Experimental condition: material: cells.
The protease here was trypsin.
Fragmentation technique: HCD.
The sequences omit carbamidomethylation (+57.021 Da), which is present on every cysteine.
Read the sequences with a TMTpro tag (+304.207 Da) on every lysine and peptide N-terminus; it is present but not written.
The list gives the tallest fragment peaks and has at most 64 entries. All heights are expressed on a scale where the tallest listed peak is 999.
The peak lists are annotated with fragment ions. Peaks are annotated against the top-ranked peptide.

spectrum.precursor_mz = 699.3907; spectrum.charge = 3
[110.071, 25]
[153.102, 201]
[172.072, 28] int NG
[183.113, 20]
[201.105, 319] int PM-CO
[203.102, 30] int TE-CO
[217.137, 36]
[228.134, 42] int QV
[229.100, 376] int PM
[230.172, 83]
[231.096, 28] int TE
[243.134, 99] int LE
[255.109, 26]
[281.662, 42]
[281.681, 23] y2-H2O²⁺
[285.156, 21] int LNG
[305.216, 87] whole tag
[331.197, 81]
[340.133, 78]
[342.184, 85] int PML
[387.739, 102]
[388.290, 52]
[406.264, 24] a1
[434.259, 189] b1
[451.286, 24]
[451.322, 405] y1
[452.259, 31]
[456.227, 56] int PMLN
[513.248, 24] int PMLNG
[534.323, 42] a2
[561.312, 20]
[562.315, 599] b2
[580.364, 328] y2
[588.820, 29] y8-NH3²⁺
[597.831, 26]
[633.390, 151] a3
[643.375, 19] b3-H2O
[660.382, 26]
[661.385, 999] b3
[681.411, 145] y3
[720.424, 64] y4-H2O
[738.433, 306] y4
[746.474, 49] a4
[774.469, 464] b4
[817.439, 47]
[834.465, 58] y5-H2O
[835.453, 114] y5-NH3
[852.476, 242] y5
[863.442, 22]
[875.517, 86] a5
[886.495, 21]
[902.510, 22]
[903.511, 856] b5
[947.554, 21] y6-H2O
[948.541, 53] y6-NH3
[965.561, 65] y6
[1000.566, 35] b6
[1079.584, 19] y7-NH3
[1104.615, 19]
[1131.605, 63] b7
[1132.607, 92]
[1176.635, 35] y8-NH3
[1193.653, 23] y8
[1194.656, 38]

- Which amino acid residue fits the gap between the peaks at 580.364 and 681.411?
  That is a gap of 101.047, so it matches threonine (T) (residue mass 101.048).

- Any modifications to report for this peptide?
  The answer is no.

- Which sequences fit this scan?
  {"EQVLEPMLNGTEK": 0.99}

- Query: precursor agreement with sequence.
  Theory gives m/z 699.3900; the error is then +1.1 ppm.

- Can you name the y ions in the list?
  y1, y2, y3, y4, y5, y6 and y8.